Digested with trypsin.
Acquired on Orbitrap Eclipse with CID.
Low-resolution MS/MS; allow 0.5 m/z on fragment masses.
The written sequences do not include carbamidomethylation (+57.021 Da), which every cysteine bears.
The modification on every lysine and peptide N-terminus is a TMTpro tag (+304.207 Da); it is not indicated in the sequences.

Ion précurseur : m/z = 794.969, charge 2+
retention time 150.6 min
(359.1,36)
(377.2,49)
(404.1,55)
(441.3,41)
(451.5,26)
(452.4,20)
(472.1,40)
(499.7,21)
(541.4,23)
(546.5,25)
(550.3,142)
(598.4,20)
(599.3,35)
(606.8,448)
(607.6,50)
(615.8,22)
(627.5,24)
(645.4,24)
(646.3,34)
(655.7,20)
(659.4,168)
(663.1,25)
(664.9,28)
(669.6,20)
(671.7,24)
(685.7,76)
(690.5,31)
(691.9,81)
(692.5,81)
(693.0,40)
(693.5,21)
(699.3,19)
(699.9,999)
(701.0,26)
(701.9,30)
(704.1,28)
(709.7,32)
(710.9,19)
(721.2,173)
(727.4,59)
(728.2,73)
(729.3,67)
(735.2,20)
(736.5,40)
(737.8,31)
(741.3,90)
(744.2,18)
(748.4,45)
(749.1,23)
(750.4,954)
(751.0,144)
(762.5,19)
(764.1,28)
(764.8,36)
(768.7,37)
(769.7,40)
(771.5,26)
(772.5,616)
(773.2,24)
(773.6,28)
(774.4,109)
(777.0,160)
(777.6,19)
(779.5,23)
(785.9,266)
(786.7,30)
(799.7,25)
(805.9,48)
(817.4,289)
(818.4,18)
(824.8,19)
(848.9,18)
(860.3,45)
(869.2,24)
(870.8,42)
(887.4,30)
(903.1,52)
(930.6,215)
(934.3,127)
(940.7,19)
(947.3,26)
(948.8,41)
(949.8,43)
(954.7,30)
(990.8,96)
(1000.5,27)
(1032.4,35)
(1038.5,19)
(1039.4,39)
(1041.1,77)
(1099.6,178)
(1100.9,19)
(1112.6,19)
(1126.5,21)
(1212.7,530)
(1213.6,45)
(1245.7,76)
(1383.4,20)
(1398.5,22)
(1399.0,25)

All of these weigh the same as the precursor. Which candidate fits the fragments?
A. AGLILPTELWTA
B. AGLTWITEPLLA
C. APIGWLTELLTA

Final answer: A, AGLILPTELWTA. b and y ions matched to peaks: 10 for A, 2 for B and 3 for C.

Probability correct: 0.99
Peaks accounted for: 377.2 y3, 817.4 y7, 930.6 y8, 546.5 b3, 659.4 b4, 772.5 b5, 1099.6 b8, 1212.7 b9, 785.9 precursor-H2O(2+), 818.4 y7 M+1